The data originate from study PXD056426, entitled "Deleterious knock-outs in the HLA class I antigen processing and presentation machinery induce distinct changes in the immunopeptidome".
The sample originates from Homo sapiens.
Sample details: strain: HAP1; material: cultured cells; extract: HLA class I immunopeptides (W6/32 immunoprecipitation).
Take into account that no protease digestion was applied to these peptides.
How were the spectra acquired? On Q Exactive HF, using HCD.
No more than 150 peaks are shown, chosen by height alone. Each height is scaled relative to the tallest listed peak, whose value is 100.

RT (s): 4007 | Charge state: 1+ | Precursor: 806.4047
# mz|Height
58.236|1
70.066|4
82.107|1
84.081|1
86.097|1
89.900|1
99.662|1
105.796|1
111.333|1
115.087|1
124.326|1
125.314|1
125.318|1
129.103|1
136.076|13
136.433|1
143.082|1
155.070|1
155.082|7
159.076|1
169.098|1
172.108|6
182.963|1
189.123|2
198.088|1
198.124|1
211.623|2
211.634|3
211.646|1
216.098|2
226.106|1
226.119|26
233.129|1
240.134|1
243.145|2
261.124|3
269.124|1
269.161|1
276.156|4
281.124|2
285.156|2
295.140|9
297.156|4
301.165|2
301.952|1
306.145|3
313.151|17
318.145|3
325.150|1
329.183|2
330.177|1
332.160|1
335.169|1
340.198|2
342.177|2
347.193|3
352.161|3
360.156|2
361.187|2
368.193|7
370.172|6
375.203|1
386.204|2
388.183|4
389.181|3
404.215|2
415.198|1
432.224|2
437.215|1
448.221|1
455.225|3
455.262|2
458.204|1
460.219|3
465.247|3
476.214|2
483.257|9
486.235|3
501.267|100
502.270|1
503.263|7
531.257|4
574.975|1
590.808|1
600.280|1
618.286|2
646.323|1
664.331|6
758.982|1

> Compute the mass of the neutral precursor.
The calculation (m/z − 1.00728) × 1 returns 805.397 Da.

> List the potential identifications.
* AAYPGASGL	high

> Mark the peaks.
m/z 189.123: y2
m/z 276.156: y3
m/z 347.193: y4
m/z 404.215: y5
m/z 501.267: y6
m/z 664.331: y7
m/z 143.082: b2
m/z 306.145: b3
m/z 460.219: b5
m/z 531.257: b6
m/z 618.286: b7
m/z 329.183: y4-H2O
m/z 386.204: y5-H2O
m/z 483.257: y6-H2O
m/z 646.323: y7-H2O
m/z 600.280: b7-H2O
m/z 115.087: a2
m/z 432.224: a5
m/z 503.263: a6
m/z 155.082: PG internal
m/z 159.076: AS internal
m/z 198.088: GAS-H2O internal
m/z 216.098: GAS internal
m/z 226.119: PGA internal
m/z 233.129: YP-CO internal
m/z 261.124: YP internal
m/z 313.151: PGAS internal
m/z 318.145: YPG internal
m/z 332.160: AYP internal
m/z 370.172: PGASG internal
m/z 389.181: AYPG internal
m/z 70.066: Imm-P
m/z 86.097: Imm-L/I
m/z 136.076: Imm-Y
m/z 502.270: y6 M+1

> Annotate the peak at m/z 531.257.
m/z 531.257 is identified as b6, representing the first 6 residues (AAYPGA), charge 1+.

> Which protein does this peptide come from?
Zinc finger protein 703 (ZNF703, Q9H7S9), residues 495 to 503.

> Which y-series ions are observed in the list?
y2, y3, y4, y5, y6 and y7.

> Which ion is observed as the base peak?
m/z 501.267 is due to y6, that is, the last 6 residues (PGASGL), charge 1+.